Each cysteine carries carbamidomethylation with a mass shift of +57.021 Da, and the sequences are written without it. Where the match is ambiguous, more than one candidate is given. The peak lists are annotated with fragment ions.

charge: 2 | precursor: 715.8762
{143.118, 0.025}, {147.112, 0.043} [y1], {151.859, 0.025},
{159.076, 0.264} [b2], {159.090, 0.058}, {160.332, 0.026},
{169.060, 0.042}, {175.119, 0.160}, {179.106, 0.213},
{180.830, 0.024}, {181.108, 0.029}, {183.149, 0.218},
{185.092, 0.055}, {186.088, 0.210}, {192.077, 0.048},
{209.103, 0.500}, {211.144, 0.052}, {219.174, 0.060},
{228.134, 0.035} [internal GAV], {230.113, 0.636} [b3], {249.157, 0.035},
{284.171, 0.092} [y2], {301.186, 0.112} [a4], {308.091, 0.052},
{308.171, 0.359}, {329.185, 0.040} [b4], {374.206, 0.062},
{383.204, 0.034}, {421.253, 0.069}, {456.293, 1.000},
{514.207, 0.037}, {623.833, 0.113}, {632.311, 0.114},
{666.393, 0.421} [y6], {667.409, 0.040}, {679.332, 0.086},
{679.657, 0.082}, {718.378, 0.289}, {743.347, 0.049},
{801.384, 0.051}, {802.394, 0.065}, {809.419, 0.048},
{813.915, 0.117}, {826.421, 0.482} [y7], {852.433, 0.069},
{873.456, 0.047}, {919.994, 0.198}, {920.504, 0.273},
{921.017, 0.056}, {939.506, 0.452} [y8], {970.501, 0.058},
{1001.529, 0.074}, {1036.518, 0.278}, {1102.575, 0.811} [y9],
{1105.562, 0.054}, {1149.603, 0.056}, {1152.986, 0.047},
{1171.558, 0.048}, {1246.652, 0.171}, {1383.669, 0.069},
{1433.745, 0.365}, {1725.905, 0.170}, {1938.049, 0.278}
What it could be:
#1 TGAVYLCPLTAHK (prob. 0.99)
Modifications: only the fixed ones; Molecular formula: C64H103N17O18S; Calculated mass: 1429.7388 Da; Mass error: -0.6 ppm; Explained intensity: 33%; Taxon: Homo sapiens; Observed mass: 1429.738 Da; Stretches of unproven order: T1-G2, P8-A11

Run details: Sample: Homo sapiens. FFPE kidney sections on PEN slides, deparaffinized; glomeruli laser-microdissected; proteins extracted by heating at 98°C in Tris/zwittergent, reduced with TCEP, alkylated with iodoacetamide, digested with trypsin/LysC; label-free LC-MS/MS on Q Exactive. Experimental condition: material: kidney glomeruli (laser-microdissected, FFPE biopsy); clinical group: primary focal segmental glomerulosclerosis. The peptides result from digestion with trypsin. Acquired on Q Exactive.